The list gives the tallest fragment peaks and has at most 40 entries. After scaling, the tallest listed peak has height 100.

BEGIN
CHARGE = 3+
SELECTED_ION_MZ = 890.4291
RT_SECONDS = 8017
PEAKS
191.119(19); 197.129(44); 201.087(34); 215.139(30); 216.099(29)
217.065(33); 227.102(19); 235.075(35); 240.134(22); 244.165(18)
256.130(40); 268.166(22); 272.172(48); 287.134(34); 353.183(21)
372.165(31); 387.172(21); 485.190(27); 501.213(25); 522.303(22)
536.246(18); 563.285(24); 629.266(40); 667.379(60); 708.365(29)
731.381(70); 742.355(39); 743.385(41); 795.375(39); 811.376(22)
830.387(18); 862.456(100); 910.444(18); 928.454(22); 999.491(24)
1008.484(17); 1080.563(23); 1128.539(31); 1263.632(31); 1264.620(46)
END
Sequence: AYHEQLSVAEITNAAFEPASM[Oxidation]M[Oxidation]VK
Certainty: fairly confident
Other contenders: none in contention
Modified residues: oxidation on M21 and oxidation on M22; Explained intensity: 37%; Cleavages seen: 9 of 23; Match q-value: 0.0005; Measured neutral mass: 2668.265 Da
Fragment ions: 256.13 = internal PAS | 287.13 = internal TNA | 372.17 = b3 | 501.21 = b4 | 536.25 = y9(2+) | 563.29 = y5-64 | 629.27 = b5 | 731.38 = y7-64 | 742.36 = b6 | 795.38 = y7 | 811.38 = b7-18 | 910.44 = b8-18 | 928.45 = b8 | 999.49 = b9 | 1128.54 = b10

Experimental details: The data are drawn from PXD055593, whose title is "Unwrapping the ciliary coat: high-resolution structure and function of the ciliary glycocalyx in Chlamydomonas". Sample from Chlamydomonas reinhardtii. Recorded for this sample: strain: M32; genotype: wild type; material: isolated cilia. Proteins were digested with trypsin. Fragmentation was carried out by HCD, with Q Exactive HF as the instrument.